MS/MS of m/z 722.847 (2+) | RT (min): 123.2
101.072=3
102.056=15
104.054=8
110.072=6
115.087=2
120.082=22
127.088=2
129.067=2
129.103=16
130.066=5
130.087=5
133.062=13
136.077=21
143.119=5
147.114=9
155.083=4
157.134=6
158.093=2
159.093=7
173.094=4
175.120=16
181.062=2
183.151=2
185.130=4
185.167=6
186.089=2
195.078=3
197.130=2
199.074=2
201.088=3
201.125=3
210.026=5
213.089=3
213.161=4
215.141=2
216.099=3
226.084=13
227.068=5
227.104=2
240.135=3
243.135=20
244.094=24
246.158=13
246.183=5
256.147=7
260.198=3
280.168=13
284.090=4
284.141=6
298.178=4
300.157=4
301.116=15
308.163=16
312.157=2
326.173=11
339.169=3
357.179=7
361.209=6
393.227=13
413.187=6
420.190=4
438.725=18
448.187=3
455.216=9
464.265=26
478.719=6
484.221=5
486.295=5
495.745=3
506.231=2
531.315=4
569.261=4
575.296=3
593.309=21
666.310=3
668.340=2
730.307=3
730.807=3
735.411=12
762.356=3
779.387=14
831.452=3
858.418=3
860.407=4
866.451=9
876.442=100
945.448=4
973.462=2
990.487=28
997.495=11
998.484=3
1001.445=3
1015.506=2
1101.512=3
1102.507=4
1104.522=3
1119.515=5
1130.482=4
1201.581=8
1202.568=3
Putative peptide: [Gln->pyro-Glu]-QTLENPWEAFAR (prob. 99%)
Mods: cyclisation to pyroglutamate on the N-terminus
Elemental formula: C66H93N17O20
Share of listed intensity explained: 56%
Cleavages seen: 10 of 11
Observed mass: 1443.679 Da
Order not fixed by the main ion series: Q1-T2
Fragment ions:
876.44	y7
990.49	y8
464.27	y4
120.08	immonium F
593.31	y5
243.14	int LE
438.73	y7(2+)
308.16	b3-18
175.12	y1
102.06	immonium E
779.39	y6
246.16	y2
393.23	y3
326.17	b3
455.22	b4
159.09	immonium W
256.15	int PW-28
357.18	int LEN
413.19	int PWE
284.14	int PW
484.22	int PWEA
1102.51	y9-17
298.18	a3
173.09	int EA-28
569.26	b5
575.30	y5-18
762.36	y6-17
101.07	immonium Q
213.09	b2
339.17	int LEN-18
1101.51	y9-18
201.09	int EA
495.75	y8(2+)
666.31	b6
195.08	b2-18
215.14	int TL
197.13	int TL-18
973.46	y8-17
158.09	y1-17
Likely co-fragmented peptide: DQGFMMGFGIDVK (2+), giving y1 147.11, b2 244.09, y2 246.18, b3 301.12, y3 361.21, b4 448.19, y5 531.32, y7 735.41, y8 866.45, y9 997.50, y11 1201.58

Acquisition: Peptides were produced with trypsin as the protease. Instrument = Q Exactive.